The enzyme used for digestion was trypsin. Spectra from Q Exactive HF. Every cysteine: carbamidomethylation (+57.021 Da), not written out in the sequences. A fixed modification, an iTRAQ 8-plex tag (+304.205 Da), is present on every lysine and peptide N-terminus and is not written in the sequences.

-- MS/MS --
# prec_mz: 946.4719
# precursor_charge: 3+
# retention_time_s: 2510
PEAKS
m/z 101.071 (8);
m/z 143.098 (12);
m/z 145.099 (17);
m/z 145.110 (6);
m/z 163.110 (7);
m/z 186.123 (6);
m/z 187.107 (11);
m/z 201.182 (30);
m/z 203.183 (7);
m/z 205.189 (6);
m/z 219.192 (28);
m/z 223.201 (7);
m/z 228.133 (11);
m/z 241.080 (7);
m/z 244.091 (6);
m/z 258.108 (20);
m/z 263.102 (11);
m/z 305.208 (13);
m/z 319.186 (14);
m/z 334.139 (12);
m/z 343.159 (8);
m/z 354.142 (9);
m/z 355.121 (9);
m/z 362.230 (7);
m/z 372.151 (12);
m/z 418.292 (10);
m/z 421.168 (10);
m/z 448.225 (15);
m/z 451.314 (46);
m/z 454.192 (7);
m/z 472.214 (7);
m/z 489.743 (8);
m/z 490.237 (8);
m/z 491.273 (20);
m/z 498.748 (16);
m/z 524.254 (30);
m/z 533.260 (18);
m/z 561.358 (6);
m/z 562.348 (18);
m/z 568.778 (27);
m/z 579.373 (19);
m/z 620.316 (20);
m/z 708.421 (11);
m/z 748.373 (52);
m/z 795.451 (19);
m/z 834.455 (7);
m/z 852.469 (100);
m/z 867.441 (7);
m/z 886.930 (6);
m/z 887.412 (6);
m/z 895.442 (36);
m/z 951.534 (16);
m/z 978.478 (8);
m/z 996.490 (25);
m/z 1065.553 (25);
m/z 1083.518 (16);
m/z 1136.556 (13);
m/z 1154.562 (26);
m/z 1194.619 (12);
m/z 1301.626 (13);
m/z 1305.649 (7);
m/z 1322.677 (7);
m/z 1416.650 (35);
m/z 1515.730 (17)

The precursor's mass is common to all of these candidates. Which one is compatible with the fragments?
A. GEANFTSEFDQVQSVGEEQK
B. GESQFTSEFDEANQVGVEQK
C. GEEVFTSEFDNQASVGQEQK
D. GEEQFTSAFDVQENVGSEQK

D, i.e. GEEQFTSAFDVQENVGSEQK. Ion types: b and y; matched: 5 for A, 5 for B, 6 for C and 19 for D.

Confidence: near certain
Assignments:
101.071,imm(Q)
228.133,VQ internal
244.091,EN internal
258.108,EQ internal
263.102,FD internal
334.139,AFD internal
343.159,DVQ internal
362.230,b1
372.151,QEN internal
421.168,SAFD internal
451.314,y1
491.273,b2
562.348,y2-NH3
579.373,y2
620.316,b3
708.421,y3
748.373,b4
795.451,y4
834.455,y5-H2O
852.469,y5
867.441,a5
895.442,b5
951.534,y6
978.478,b6-H2O
996.490,b6
1083.518,b7
1136.556,b8-H2O
1154.562,b8
1194.619,y8
1301.626,b9
1305.649,y9-NH3
1322.677,y9
1416.650,b10
1515.730,b11